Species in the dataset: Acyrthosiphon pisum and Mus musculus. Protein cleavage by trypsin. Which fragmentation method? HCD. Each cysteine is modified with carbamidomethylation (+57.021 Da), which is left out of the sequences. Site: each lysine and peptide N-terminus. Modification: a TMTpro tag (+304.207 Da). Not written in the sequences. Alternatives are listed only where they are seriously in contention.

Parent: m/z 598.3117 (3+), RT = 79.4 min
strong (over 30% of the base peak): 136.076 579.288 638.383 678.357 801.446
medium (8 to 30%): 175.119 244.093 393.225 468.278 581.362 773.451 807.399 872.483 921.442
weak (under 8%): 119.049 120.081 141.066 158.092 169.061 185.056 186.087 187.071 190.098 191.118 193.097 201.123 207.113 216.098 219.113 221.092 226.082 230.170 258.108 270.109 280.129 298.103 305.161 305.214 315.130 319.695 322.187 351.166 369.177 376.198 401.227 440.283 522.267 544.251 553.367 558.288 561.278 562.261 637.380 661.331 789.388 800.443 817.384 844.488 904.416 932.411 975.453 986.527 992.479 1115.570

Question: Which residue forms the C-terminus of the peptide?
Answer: R = arginine.

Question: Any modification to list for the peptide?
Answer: No.

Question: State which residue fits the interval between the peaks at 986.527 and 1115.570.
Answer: The observed gap, 129.043, agrees with the residue mass of glutamate (E), 129.043.

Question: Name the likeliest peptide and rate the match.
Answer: YLGYANEVGEAFR (very strong)

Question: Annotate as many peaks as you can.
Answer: b3 = 638.383, immonium Y = 136.076, y5 = 579.288, b4 = 801.446, y6 = 678.357, b1 = 468.278, b5 = 872.483, a4 = 773.451, y8 = 921.442, b2 = 581.362, y3 = 393.225, y1 = 175.119, y7 = 807.399, int. NE = 244.093, a1 = 440.283, y2-NH3 = 305.161, b6 = 986.527, y9 = 992.479, int. AN = 186.087, int. NE-H2O = 226.082, immonium F = 120.081, y8-NH3 = 904.416, int. GEA = 258.108, y4 = 522.267, int. GE = 187.071, y9-NH3 = 975.453, y1-NH3 = 158.092, int. GY-CO = 193.097, y7-H2O = 789.388, int. NE-CO = 216.098, y3-NH3 = 376.198, b7 = 1115.570, y2 = 322.187, cleaved tag = 305.214, int. ANE = 315.130, y5-NH3 = 562.261, int. AF-CO = 191.118, a5 = 844.488, a2 = 553.367, y5-H2O = 561.278, int. AF = 219.113, int. GE-H2O = 169.061, y6-NH3 = 661.331, int. GY = 221.092

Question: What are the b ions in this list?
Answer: b1, b2, b3, b4, b5, b6 and b7.

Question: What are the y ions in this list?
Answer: y1, y2, y3, y4, y5, y6, y7, y8 and y9.

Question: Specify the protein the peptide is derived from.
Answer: Mitochondrial fission process protein 1 (Mtfp1, Q9CRB8, Mus musculus), residues 21 to 33.

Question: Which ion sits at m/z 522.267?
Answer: That's y4 at m/z 522.267, in other words the last 4 residues (EAFR), charge 1+.